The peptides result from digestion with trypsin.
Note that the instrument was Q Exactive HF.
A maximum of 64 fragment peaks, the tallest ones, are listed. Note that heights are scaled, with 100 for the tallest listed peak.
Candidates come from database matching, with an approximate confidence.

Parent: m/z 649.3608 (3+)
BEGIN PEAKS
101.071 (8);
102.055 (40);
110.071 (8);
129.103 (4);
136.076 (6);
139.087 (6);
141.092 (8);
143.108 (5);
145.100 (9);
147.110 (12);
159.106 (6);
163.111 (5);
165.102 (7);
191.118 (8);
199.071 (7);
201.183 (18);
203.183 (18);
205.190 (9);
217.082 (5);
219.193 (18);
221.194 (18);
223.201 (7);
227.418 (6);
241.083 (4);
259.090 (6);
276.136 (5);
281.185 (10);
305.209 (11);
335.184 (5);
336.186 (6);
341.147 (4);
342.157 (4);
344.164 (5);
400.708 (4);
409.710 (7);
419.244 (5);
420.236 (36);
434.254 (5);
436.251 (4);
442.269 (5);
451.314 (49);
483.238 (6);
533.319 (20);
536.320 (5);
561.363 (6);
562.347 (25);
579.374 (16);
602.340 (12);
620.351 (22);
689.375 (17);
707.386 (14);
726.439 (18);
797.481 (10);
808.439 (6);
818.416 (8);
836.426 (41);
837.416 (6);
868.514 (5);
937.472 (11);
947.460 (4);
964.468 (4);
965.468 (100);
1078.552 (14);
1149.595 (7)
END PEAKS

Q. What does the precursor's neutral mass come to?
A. Subtract 1.00728 from the m/z and multiply the result by 3: 1945.061 Da.

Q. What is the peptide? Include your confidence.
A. [iTRAQ8plex]-DLSSEELAAFQK[iTRAQ8plex]
Estimated probability: 0.99

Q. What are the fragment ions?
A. [(101.071, "Q immonium"), (102.055, "E immonium"), (199.071, "int(SE-H2O)"), (217.082, "int(SE)"), (241.083, "int(EE-H2O)"), (259.090, "int(EE)"), (305.209, "intact tag"), (420.236, "b1"), (451.314, "y1"), (533.319, "b2"), (561.363, "y2-H2O"), (562.347, "y2-NH3"), (579.374, "y2"), (602.340, "b3-H2O"), (620.351, "b3"), (689.375, "b4-H2O"), (707.386, "b4"), (726.439, "y3"), (797.481, "y4"), (818.416, "b5-H2O"), (836.426, "b5"), (868.514, "y5"), (937.472, "a6"), (947.460, "b6-H2O"), (965.468, "b6"), (1078.552, "b7"), (1149.595, "b8")]

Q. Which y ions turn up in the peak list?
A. y1, y2, y3, y4 and y5.